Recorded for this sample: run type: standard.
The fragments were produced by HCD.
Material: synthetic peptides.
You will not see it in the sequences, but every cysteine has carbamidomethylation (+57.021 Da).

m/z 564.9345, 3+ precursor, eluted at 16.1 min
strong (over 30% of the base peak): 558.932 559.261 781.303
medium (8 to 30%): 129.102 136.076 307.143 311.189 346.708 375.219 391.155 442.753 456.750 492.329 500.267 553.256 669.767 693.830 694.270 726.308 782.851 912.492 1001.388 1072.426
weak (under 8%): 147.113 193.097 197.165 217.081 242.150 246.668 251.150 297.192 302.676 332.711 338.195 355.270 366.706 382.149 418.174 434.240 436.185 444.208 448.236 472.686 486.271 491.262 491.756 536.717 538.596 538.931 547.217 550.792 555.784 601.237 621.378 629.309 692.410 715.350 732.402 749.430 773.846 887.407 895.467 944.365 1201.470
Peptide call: KIIHEAGYSEEECK - very high
Formula: C72H113N19O26S; Monoisotopic mass: 1691.7825 Da; Share of listed intensity explained: 87%; Bond coverage: 12 of 13
Annotation:
* 129.102 = y1-H2O
* 136.076 = immonium Y
* 147.113 = y1
* 217.081 = internal SE
* 246.668 = b4^2
* 251.150 = internal IH
* 302.676 = b5-NH3^2
* 307.143 = y2
* 311.189 = b5^2
* 338.195 = b6-NH3^2
* 346.708 = b6^2
* 355.270 = b3
* 366.706 = b7-NH3^2
* 375.219 = b7^2
* 382.149 = y6-H2O^2
* 391.155 = y6^2
* 418.174 = y3-H2O
* 436.185 = y3
* 448.236 = b8-NH3^2
* 456.750 = b8^2
* 472.686 = y7^2
* 491.262 = b9-H2O^2
* 491.756 = b9-NH3^2
* 492.329 = b4
* 500.267 = b9^2
* 536.717 = y9^2
* 547.217 = y4-H2O
* 555.784 = b10-H2O^2
* 558.932 = precursor-H2O^3
* 559.261 = precursor-NH3^3
* 601.237 = y10^2
* 621.378 = b5
* 629.309 = b11^2
* 669.767 = y11^2
* 692.410 = b6
* 693.830 = b12^2
* 694.270 = y5
* 726.308 = y12^2
* 732.402 = b7-NH3
* 749.430 = b7
* 773.846 = b13^2
* 781.303 = y6
* 782.851 = y13^2
* 895.467 = b8-NH3
* 912.492 = b8
* 944.365 = y7
* 1001.388 = y8
* 1072.426 = y9
* 1201.470 = y10